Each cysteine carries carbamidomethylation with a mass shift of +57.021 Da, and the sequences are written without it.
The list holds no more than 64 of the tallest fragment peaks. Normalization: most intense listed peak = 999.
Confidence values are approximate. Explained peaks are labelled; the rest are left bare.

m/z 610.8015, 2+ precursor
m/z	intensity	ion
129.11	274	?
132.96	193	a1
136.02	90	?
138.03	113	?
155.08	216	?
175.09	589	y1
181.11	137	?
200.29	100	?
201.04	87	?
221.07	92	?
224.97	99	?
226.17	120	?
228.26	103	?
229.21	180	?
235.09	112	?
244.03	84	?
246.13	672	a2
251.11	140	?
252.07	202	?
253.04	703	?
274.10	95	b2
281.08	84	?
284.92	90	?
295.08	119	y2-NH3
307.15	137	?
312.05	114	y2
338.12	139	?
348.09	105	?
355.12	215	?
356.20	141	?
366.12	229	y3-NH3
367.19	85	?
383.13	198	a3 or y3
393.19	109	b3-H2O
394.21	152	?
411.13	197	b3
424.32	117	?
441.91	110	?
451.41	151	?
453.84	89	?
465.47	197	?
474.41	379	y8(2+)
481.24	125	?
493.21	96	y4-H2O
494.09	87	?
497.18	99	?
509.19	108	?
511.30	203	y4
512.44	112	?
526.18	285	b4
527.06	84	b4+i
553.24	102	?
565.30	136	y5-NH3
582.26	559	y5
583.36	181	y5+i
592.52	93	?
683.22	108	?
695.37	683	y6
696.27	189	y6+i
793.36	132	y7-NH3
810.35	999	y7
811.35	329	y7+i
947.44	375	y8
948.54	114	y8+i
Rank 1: CLHDIAQAHR (confident, 99%)
Modifications: only the fixed ones; Share of listed intensity explained: 57%; Bonds covered: 7 of 9; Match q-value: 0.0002; Residues whose order the peaks leave open: C1-L2, Q7-A8

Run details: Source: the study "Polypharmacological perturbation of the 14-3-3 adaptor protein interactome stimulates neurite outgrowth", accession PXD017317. The analysed material came from Rattus norvegicus. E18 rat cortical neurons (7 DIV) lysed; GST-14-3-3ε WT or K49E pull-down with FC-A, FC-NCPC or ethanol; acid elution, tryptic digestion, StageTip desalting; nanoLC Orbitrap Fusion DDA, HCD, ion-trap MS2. Conditions of this sample: material: cortical neuron lysate; time: 7 days in vitro; extract: GST-14-3-3 epsilon pull-down. Digestion: trypsin. Instrument for these spectra: Orbitrap Fusion. Fragment masses are of low resolution, good to about 0.5 m/z.